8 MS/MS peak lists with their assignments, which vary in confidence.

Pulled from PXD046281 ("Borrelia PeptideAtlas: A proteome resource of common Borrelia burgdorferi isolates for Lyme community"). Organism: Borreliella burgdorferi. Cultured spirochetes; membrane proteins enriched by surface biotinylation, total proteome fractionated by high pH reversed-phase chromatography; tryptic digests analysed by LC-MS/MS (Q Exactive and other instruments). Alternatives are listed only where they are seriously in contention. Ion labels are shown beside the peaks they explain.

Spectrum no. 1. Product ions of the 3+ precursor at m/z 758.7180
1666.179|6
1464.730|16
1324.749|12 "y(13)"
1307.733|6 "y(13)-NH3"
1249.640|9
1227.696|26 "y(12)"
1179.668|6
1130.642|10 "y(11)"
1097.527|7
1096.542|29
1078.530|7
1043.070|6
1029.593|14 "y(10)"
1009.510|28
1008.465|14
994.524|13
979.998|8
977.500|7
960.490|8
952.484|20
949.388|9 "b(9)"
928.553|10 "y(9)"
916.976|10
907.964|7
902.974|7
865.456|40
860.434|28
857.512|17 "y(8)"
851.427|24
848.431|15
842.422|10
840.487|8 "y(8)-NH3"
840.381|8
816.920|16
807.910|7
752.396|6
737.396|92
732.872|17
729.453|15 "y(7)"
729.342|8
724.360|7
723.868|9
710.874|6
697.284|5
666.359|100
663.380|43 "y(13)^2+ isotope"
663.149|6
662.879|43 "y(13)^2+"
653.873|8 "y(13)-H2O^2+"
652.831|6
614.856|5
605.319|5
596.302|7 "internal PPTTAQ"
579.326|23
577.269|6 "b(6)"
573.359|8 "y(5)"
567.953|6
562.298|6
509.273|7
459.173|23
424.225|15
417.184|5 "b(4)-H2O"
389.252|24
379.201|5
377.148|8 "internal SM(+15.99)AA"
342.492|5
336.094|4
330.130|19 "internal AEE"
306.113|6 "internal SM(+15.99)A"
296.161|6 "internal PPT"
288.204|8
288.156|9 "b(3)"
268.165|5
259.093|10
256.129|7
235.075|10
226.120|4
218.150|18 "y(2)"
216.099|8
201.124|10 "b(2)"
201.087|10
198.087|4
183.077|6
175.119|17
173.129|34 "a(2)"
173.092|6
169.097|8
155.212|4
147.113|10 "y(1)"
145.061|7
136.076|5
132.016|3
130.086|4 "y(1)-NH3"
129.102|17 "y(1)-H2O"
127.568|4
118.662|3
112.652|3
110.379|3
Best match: TVSM(+15.99)AAEENPPTTAQGVLEIAK with an M+1 precursor (0.99)

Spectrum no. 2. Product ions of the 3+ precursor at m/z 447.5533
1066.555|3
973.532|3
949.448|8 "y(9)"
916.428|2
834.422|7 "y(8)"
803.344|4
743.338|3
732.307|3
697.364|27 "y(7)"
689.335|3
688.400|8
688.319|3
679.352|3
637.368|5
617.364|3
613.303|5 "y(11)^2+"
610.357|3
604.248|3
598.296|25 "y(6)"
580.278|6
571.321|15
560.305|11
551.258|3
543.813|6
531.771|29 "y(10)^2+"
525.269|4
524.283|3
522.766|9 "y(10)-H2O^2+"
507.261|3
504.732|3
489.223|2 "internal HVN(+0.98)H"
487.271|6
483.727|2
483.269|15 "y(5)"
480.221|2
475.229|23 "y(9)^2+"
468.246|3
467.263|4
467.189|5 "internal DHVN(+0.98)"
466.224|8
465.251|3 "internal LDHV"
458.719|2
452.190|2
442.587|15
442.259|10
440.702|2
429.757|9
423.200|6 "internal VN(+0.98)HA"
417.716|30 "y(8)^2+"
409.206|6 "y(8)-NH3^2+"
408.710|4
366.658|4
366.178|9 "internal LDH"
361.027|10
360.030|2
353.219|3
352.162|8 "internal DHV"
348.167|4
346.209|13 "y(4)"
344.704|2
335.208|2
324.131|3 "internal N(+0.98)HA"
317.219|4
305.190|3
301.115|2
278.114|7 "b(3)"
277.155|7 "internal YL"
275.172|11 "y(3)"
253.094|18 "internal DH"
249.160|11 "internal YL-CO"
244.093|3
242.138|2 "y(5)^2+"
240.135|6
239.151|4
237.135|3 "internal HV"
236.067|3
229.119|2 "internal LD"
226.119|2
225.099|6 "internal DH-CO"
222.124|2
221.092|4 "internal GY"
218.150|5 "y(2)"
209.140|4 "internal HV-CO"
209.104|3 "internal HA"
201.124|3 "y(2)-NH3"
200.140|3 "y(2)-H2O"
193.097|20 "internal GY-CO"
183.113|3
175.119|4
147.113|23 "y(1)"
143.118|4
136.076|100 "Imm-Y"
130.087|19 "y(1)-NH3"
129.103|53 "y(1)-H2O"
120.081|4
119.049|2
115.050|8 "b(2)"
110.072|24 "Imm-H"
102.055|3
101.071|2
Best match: GGYLDHVN(+0.98)HAGAK with an M+1 precursor (0.99)

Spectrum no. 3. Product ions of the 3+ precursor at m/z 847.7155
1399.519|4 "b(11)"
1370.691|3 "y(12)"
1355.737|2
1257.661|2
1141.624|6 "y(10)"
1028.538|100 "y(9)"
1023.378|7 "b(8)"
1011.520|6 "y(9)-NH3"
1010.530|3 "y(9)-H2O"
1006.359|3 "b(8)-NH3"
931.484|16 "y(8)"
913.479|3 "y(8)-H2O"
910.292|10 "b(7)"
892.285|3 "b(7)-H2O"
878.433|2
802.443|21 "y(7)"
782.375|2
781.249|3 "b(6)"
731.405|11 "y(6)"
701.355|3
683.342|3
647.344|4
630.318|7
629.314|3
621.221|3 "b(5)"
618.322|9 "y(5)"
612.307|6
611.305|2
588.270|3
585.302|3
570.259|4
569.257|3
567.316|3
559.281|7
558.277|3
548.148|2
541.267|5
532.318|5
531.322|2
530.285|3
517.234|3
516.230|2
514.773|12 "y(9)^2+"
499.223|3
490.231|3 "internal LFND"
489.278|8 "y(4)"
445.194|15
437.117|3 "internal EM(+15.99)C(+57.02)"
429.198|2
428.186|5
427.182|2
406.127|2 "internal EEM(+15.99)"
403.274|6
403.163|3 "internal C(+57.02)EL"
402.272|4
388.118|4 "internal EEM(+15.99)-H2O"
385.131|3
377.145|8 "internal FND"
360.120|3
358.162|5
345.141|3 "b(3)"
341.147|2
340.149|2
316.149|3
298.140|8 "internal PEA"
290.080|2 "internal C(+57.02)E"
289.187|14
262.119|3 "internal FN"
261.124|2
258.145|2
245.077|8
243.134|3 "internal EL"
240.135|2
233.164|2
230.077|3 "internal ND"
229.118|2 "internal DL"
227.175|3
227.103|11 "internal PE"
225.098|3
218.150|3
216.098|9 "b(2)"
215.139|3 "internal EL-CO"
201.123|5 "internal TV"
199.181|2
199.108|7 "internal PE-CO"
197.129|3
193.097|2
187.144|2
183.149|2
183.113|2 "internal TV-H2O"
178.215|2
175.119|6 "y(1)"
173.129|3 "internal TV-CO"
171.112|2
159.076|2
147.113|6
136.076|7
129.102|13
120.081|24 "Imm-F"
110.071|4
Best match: SQEEM(+15.99)C(+57.02)ELFNDLPEALENTVR with an M+1 precursor (0.99)

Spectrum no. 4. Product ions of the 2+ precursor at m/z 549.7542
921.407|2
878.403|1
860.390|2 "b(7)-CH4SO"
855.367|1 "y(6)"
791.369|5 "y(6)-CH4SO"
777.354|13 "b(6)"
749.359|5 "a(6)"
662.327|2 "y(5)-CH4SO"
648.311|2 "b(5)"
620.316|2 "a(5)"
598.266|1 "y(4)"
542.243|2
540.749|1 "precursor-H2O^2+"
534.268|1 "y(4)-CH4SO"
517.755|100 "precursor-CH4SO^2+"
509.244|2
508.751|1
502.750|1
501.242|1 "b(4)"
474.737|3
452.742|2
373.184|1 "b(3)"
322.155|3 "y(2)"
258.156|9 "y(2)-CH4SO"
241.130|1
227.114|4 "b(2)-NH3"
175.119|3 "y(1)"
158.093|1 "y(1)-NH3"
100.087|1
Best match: SREQFEM(+15.99)R (0.99)

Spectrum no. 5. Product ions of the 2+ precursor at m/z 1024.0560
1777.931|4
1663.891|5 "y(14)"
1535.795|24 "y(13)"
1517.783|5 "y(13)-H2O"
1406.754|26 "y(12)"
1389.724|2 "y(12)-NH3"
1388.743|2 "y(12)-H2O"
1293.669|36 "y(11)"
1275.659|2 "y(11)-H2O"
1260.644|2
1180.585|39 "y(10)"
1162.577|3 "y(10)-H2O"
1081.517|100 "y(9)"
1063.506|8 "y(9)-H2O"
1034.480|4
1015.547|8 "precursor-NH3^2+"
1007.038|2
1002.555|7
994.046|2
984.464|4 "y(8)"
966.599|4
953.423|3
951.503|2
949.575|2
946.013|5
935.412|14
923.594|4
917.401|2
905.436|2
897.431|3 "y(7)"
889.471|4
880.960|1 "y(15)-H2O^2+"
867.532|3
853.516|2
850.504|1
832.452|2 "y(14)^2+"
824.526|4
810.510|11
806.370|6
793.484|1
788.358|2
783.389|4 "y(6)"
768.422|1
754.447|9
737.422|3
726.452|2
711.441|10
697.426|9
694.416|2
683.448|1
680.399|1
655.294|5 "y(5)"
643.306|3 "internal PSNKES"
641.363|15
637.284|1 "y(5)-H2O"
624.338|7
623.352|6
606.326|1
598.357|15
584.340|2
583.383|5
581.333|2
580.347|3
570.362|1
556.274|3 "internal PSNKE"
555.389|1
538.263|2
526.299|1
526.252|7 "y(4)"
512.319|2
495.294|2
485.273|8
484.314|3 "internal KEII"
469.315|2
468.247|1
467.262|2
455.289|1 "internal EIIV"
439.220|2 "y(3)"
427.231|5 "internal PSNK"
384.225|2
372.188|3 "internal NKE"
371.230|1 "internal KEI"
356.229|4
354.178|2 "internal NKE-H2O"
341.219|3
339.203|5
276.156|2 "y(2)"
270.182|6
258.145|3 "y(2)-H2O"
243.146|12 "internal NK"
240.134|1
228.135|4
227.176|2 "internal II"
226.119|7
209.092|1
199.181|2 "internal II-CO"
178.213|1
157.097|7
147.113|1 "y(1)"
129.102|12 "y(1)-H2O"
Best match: (+42.01)-IIN(+0.98)KEIIVPSNKESYEK (0.99)

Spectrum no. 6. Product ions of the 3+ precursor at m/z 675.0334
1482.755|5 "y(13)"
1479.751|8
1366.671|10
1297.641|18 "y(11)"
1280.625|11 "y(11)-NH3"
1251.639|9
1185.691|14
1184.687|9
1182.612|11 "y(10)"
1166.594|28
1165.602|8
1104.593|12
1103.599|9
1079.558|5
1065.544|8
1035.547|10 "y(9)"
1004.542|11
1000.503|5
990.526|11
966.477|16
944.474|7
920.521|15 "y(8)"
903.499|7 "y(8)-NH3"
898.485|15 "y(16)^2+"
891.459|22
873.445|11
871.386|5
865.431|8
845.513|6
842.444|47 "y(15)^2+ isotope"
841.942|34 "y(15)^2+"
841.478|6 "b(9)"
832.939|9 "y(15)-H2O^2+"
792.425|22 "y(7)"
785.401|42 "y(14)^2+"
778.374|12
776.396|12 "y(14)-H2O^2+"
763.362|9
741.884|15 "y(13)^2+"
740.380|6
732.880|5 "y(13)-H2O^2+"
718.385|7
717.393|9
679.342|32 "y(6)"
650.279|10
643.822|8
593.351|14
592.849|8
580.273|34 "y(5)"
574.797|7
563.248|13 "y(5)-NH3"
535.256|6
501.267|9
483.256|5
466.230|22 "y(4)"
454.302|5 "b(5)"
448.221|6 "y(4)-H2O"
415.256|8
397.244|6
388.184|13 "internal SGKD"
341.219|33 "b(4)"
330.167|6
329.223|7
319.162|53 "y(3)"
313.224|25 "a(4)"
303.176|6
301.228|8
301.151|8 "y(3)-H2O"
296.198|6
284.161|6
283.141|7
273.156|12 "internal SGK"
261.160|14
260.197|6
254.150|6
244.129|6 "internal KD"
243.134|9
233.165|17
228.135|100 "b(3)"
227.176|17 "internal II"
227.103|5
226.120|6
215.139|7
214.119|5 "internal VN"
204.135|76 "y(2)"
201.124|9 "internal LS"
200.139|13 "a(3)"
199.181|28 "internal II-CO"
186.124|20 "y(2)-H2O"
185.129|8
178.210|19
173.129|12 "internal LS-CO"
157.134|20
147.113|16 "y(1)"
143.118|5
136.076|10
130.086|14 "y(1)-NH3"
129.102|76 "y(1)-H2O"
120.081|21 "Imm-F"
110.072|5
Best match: GGIILSGKDFDKLVNFN(+0.98)GK (0.99)

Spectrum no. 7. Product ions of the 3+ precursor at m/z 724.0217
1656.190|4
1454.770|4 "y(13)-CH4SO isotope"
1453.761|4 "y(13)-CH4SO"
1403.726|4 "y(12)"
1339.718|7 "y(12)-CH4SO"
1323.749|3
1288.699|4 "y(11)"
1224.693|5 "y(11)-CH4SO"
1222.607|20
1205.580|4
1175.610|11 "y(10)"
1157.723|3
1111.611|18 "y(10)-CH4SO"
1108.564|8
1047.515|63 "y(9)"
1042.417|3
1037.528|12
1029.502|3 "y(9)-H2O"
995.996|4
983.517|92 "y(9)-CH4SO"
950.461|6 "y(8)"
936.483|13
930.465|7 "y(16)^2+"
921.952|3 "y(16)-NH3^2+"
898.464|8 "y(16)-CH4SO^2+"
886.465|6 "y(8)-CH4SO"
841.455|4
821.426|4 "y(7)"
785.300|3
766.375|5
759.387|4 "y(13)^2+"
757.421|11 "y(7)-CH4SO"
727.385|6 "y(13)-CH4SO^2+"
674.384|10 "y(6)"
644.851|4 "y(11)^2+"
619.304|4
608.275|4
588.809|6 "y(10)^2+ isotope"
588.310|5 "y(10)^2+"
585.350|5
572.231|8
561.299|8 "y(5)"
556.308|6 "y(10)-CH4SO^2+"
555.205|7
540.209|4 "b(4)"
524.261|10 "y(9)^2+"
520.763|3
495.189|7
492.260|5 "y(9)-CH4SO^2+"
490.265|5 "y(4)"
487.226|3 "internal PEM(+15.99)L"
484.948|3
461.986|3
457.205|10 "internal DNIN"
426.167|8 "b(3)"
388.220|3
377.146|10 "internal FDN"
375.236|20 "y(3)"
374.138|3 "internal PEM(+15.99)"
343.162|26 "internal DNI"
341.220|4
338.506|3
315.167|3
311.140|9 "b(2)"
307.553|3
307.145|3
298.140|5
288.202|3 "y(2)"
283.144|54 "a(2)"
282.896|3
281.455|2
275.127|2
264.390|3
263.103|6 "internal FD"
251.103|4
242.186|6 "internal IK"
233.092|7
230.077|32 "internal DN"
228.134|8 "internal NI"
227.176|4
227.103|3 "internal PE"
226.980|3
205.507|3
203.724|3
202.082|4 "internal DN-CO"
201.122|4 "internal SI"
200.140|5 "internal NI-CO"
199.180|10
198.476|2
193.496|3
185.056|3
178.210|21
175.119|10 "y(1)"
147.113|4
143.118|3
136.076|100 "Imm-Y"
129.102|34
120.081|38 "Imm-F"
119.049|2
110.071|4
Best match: YFDNINDIKPEM(+15.99)LADSIR (0.99)

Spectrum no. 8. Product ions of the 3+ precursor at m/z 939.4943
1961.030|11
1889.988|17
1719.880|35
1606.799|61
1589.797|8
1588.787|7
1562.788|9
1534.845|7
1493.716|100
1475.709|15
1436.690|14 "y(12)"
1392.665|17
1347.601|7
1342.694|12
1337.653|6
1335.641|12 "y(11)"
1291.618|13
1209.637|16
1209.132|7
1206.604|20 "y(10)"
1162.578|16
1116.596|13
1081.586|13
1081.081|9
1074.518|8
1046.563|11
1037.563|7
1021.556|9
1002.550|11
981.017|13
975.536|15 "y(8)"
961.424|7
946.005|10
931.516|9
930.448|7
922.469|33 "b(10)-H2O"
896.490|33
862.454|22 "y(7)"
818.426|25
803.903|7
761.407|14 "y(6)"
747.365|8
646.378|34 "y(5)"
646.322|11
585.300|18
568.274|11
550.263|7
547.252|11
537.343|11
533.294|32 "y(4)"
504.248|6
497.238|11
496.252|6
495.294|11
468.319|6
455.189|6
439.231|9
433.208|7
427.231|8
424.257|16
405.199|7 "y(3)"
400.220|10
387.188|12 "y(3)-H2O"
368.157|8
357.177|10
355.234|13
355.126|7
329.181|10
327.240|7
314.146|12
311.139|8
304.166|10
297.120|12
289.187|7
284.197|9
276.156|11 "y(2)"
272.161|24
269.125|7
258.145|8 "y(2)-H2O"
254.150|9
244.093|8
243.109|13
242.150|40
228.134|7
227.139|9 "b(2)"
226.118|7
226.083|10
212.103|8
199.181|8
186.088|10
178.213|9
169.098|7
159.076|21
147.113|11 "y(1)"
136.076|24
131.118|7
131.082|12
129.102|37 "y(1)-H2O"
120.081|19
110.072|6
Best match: (+42.01)-ALQN(+0.98)AASIAGLLLTTEC(+57.02)AITDIKEEK (0.60); else (+42.01)-ALQNAASIAGLLLTTEC(+57.02)AITDIKEEK with an M+1 precursor (0.20); else (+42.01)-ALQ(+0.98)NAASIAGLLLTTEC(+57.02)AITDIKEEK (0.10)
Either deamidation, or the instrument picked a heavier isotope.